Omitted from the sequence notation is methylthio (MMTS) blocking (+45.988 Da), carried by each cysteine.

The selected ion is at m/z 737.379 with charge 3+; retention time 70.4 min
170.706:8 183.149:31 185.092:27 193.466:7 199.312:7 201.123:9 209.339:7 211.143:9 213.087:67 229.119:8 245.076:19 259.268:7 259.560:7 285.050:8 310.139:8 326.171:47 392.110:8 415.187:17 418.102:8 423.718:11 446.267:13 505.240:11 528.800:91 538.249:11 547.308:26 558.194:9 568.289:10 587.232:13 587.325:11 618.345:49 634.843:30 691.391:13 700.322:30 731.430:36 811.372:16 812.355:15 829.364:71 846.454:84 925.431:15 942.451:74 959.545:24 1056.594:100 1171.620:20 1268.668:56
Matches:
  NKNDLDELPDPLDLATGLEK | very high
Modified residues: none; Formula: C95H156N24O36; Theoretical neutral mass: 2209.1114 Da; Bonds covered: 11 of 19; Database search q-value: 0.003; Measured neutral mass: 2209.115 Da; Order not shown by the fragments: N1-D6, G17-K20
Peak assignments:
ion	m/z
y4	446.267
y5	547.308
y6	618.345
y7	731.430
y8	846.454
y9	959.545
y10	1056.594
y10++	528.800
y11	1171.620
y12	1268.668
y12++	634.843
y13++	691.391
b6	700.322
b7	829.364
b7++	415.187
b8	942.451
b8-NH3	925.431
internal LP-CO	183.149
internal PD-CO	185.092
internal DL-CO	201.123
internal LP	211.143
internal PD	213.087
internal DL	229.119
internal DE	245.076
internal PDP	310.139
internal LPD	326.171
internal PDPLD	538.249

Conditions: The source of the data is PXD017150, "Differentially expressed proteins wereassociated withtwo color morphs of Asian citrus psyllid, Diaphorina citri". The sample was taken from Diaphorina citri. The study compares protein profiles of blue and non-blue (gray and yellow) color morphs of the Asian citrus psyllid, which differ in flight capacity and in how efficiently they transmit the Huanglongbing-associated bacterium. It also asks how infection with that bacterium changes the abundance of immunity-related proteins in each morph. The peptides come from proteins digested with trypsin. Mass spectrometer used: Q Exactive.